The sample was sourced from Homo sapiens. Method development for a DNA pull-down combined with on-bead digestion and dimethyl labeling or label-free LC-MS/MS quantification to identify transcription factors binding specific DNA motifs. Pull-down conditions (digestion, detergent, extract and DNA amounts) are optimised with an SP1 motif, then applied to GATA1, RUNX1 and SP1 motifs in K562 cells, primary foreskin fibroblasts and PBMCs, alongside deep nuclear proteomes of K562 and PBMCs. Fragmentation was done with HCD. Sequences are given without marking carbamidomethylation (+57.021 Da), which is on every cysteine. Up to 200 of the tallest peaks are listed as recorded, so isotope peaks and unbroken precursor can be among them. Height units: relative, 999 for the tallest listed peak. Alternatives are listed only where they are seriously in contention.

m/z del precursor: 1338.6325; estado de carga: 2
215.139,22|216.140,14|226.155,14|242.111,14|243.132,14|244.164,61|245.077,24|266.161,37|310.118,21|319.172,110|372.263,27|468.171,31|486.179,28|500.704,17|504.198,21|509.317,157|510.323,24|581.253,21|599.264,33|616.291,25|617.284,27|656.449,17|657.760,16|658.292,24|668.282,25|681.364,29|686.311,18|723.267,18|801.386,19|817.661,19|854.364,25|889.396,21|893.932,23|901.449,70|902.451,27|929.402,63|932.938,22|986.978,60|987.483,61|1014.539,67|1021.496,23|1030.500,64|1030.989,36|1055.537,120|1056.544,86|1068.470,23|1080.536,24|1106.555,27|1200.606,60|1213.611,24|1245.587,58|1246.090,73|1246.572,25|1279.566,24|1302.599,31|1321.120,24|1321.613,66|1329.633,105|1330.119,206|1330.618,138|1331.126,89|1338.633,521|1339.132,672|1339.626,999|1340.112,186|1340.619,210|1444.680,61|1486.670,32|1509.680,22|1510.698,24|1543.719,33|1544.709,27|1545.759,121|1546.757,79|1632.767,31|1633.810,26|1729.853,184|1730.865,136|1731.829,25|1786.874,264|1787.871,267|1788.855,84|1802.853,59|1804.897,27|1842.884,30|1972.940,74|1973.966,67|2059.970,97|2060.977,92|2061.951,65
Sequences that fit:
1. ADESTISWGPSPTFGELGYGDHKPK (firm)
Modifications: none
Precursor error: +0.0 ppm
Share of listed intensity explained: 73%
Protein's organism: Homo sapiens
Observed mass: 2675.250 Da
Peak annotations: 1339.626 -> prec 2+ iso2; 1339.132 -> prec 2+ iso1; 1338.633 -> prec 2+; 1787.871 -> y17 iso1; 1786.874 -> y17; 1330.119 -> prec-NH3 2+; 1729.853 -> y16; 509.317 -> y4; 1330.618 -> prec-NH3 2+ iso1; 1730.865 -> y16 iso1; 1545.759 -> y14; 1329.633 -> prec-H2O 2+; 2059.970 -> y19; 2060.977 -> y19 iso1; 1331.126 -> prec-NH3 2+ iso2; 1546.757 -> y14 iso1; 1972.940 -> y18; 1246.090 -> y23 2+ iso1; 901.449 -> y8; 1014.539 -> y9; 1030.500 -> y19 2+; 929.402 -> b9-H2O; 987.483 -> y18 2+ iso1; 244.164 -> y2; 986.978 -> y18 2+; 1200.606 -> y11; 1245.587 -> y23 2+; 266.161 -> internal-HK; 599.264 -> b6-H2O; 1632.767 -> y15; 681.364 -> y6; 486.179 -> b5-H2O; 372.263 -> y3; 902.451 -> y8 iso1; 617.284 -> b6; 245.077 -> internal-DE; 510.323 -> y4 iso1; 893.932 -> y17 2+; 1021.496 -> y19-H2O 2+; 215.139 -> internal-TI; 504.198 -> b5; 686.311 -> b7-H2O; 242.111 -> internal-GPS; 226.155 -> y2-H2O; 243.132 -> internal-EL